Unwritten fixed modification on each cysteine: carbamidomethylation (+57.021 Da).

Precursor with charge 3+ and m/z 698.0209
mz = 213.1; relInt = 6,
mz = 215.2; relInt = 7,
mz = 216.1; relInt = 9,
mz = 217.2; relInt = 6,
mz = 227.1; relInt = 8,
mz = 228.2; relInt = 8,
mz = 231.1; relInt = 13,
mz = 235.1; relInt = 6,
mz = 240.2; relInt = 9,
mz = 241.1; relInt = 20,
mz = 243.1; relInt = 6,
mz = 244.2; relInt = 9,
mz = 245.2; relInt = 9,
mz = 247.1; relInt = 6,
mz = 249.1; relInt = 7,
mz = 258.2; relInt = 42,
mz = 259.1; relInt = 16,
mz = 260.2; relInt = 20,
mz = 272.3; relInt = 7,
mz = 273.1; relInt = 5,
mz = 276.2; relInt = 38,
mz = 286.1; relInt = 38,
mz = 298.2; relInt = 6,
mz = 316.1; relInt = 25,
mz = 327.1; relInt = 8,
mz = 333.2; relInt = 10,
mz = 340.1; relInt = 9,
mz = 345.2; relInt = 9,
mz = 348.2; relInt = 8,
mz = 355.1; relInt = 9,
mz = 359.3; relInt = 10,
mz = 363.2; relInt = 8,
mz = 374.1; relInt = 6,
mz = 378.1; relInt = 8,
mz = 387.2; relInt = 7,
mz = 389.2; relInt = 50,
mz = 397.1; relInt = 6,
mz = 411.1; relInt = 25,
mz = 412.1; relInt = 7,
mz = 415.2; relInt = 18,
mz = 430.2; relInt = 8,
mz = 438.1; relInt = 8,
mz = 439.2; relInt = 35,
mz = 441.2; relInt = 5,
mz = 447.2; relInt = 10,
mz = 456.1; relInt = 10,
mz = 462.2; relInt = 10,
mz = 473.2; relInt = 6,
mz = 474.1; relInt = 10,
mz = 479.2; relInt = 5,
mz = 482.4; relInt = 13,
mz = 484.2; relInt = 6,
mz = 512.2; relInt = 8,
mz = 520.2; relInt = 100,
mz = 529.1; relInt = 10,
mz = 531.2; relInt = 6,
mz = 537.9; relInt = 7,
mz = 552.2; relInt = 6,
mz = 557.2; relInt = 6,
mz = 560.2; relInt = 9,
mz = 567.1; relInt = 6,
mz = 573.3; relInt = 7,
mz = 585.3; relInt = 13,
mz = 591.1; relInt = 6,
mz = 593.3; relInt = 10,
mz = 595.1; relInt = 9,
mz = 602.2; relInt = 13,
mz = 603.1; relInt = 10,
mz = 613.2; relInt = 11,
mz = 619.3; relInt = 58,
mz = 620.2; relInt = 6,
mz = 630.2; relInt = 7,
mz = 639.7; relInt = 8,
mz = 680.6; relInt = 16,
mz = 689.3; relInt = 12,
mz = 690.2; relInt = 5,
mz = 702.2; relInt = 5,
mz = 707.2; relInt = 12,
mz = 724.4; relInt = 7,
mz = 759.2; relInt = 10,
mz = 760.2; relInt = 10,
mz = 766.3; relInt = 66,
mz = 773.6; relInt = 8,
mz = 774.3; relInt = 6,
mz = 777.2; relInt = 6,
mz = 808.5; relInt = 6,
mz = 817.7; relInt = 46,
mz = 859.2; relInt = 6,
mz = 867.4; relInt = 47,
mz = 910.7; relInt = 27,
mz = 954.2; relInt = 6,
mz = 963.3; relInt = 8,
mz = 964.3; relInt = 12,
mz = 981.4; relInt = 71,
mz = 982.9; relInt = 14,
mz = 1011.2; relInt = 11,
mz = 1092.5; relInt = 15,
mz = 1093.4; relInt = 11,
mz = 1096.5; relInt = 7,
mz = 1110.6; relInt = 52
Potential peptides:
* AGGSWSVRPESGTIFLNGEK (0.99)
Modified residues: none
Precursor error: +1.1 ppm
Protein: ESX secretion system protein YukB (yukB, C0SPA7)
Location: 139-158
Organism: Bacillus subtilis
Observed mass: 2091.041 Da
Residues the ladder does not order: S6-V7, R8-F15, E19-K20
Interpreted peaks:
y15++ 817.7
y2 276.2
y16++ 910.7
y3-NH3 316.1
y18++ 982.9
y19++ 1011.2
y3 333.2
y4 447.2
a4 245.2
y5 560.2
y4-NH3 430.2
b11-H2O 1096.5
y13++ 724.4
y17++ 954.2
b5-H2O 441.2

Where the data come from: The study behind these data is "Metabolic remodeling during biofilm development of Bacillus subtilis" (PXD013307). The sample under study is from Bacillus subtilis subsp. subtilis NCIB 3610 = ATCC 6051 = DSM 10. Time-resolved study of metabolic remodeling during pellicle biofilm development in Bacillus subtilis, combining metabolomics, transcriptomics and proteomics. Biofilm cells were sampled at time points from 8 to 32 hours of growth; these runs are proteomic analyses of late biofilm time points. Sample details: strain: NCIB 3610; material: pellicle biofilm cells; time: 32 h. The peptides result from digestion with trypsin. Fragmentation method: HCD. Fragment tolerance: 0.5 m/z.